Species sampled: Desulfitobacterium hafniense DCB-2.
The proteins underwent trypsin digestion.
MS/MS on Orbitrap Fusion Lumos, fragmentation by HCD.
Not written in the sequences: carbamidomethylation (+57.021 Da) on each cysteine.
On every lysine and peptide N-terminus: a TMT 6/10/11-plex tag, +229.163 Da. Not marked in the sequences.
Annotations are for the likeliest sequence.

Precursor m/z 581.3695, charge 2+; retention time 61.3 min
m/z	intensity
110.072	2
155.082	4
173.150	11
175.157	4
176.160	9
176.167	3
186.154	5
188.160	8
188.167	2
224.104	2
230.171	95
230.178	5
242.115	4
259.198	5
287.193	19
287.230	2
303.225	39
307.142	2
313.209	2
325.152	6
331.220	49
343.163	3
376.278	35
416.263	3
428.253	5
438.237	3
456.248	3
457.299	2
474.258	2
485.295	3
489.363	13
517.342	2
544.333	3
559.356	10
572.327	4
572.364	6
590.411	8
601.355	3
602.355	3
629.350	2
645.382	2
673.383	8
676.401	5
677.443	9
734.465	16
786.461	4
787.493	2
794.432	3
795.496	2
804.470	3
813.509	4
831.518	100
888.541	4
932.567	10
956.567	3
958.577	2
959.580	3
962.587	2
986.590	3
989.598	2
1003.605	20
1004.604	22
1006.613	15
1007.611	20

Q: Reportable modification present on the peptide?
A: None.

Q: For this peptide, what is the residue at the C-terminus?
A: That is lysine (K).

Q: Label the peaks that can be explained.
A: internal PG (155.082), internal PGS-H2O (224.104), whole tag (230.171), internal PGS (242.115), a1 (303.225), b1 (331.220), internal PGST (343.163), y1 (376.278), y6++ (416.263), internal PGSTL (456.248), a3 (457.299), b3 (485.295), y2 (489.363), a4 (544.333), b4 (572.327), p-H2O++ (572.364), y3 (590.411), y4 (677.443), y5 (734.465), b6 (786.461), y6-H2O (813.509), y6 (831.518)

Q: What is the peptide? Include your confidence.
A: TPGSTLK (0.99)

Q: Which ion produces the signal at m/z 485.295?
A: m/z 485.295: b3, the first 3 residues (TPG), charge 1+.

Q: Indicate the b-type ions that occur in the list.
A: b1, b3, b4 and b6.

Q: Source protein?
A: Peptidoglycan glycosyltransferase (Dhaf_3845, B8FS73), residues 203 to 209.

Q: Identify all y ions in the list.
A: y1, y2, y3, y4, y5 and y6.